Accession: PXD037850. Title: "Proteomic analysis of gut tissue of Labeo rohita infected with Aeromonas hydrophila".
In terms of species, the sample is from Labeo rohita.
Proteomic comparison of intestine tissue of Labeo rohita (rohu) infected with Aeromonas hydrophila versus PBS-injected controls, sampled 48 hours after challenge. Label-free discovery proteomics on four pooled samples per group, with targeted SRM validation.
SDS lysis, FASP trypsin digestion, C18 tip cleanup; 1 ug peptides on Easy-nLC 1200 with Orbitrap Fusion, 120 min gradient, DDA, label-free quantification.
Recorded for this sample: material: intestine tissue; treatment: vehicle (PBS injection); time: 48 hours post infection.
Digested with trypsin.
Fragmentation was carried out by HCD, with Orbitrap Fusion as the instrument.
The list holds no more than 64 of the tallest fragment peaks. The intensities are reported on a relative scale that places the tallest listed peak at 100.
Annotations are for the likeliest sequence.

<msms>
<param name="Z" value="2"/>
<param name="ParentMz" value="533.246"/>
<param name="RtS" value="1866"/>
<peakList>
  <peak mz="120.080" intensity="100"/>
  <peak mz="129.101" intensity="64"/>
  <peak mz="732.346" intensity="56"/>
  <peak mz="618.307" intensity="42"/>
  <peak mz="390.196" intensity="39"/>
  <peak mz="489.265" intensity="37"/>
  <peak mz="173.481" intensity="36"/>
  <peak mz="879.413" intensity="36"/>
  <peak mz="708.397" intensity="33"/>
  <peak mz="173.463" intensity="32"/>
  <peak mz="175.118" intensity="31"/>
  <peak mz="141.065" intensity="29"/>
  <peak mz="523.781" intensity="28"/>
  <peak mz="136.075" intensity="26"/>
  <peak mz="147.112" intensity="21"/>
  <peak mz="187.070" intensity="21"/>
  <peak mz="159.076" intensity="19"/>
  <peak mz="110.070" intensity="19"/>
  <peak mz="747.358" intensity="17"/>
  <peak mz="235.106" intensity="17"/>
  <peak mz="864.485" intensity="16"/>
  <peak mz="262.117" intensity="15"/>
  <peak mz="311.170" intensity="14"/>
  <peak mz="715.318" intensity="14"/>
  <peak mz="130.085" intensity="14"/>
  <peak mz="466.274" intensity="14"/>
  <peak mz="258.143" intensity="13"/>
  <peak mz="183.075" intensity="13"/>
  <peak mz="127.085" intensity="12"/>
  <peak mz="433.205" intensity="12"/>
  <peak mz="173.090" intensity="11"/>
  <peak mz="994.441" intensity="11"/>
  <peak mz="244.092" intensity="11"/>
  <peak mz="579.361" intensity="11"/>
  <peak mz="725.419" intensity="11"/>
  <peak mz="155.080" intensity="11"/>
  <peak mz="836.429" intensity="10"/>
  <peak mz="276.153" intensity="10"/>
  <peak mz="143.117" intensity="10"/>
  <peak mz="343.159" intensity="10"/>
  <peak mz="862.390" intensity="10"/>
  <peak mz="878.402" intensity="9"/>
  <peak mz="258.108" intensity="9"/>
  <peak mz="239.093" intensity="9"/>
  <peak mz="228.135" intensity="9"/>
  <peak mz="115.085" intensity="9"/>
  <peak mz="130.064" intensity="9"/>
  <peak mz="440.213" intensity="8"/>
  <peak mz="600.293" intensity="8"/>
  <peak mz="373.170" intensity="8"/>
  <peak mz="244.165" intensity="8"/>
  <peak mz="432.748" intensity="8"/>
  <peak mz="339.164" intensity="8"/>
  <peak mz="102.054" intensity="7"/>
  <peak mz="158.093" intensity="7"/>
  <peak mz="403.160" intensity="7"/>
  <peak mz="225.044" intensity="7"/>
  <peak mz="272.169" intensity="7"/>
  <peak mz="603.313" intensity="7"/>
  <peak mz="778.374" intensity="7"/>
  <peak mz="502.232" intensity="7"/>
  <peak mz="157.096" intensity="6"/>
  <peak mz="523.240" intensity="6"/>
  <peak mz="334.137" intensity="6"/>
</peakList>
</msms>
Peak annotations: 102.054 imm(E); 120.080 imm(F); 129.101 y1-H2O; 130.085 y1-NH3; 147.112 y1; 159.076 a2; 187.070 b2; 244.092 internal NE; 258.143 y2-H2O; 262.117 internal FN; 276.153 y2; 334.137 b3; 343.159 internal NEV; 373.170 y3-NH3; 390.196 y3; 440.213 y7(2+); 489.265 y4; 600.293 y5-H2O; 618.307 y5; 715.318 y6-NH3; 732.346 y6; 862.390 y7-NH3; 879.413 y7; 994.441 y8
What it could be:
- ADFNEVNEK (almost certain, 99%)
PTMs: none
Molecular formula: C45H68N12O18
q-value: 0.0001